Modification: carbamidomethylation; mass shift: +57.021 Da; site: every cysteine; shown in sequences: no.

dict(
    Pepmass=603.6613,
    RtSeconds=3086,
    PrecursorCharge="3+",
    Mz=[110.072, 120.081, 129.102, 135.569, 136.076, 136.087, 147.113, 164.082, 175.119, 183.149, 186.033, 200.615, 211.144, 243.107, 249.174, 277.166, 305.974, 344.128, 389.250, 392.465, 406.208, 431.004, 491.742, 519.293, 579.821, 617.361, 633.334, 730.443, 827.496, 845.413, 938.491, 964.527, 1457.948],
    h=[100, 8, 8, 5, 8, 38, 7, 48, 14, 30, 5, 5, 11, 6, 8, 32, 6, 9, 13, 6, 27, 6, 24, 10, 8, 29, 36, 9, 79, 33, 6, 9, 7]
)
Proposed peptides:
1. [+26.0157]-HLEINPDHPIVETLR (confidence 85%)
2. other (confidence 15%)
Mass error: +2.2 ppm; Backbone bonds with an ion: 11 of 14; Species: Homo sapiens; Order not fixed by the main ion series: P6-D7, V11-E12, T13-L14
Matched peaks: H immonium (110.072); a1 (136.087); b1 (164.082); y1 (175.119); internal PI-28 (183.149); internal PI (211.144); a2 (249.174); b2 (277.166); y3 (389.250); b3 (406.208); b8^2 (491.742); b4 (519.293); y10-18^2 (579.821); y5 (617.361); b5 (633.334); y6 (730.443); y7 (827.496); b7 (845.413)

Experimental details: The analysed material came from Homo sapiens. Experimental condition: run type: fraction series; material: kidney cortex biopsy, pooled; fraction: gel slice 09. Proteins were subjected to digestion with trypsin. The measurements were made on Q Exactive HF.